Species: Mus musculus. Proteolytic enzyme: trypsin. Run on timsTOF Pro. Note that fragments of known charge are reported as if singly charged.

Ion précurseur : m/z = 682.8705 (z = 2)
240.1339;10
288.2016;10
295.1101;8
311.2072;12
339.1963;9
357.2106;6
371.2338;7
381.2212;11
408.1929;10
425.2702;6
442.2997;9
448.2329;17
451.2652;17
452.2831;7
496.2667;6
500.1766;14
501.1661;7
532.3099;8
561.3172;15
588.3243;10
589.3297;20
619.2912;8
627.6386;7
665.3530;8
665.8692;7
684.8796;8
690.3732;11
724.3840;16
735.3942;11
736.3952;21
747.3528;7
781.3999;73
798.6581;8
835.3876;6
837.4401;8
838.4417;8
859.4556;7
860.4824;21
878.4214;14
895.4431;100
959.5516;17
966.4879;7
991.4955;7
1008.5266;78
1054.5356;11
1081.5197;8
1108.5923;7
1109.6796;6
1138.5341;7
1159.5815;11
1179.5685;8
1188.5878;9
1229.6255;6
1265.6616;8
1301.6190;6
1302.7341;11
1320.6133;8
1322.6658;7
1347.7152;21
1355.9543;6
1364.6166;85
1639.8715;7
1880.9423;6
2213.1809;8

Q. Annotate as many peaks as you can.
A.
| m/z | ion |
|---|---|
| 288.20 | y2 |
| 448.23 | y3 |
| 561.32 | y4 |
| 724.38 | y5 |
| 781.40 | y6 |
| 895.44 | y7 |
| 1008.53 | y8 |
| 1265.66 | y11 |
| 357.21 | b4 |
| 878.42 | y7-NH3 |
| 991.50 | y8-NH3 |
| 240.13 | b3-H2O |
| 452.28 | b5-H2O |

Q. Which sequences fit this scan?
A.
#1 VGTVLNGYLC[+57.0215]LR, 99%

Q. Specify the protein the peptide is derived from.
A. E3 ubiquitin-protein ligase UBR4 (Ubr4, A2AN08), residues 4260 to 4271.

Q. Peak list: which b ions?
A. b4.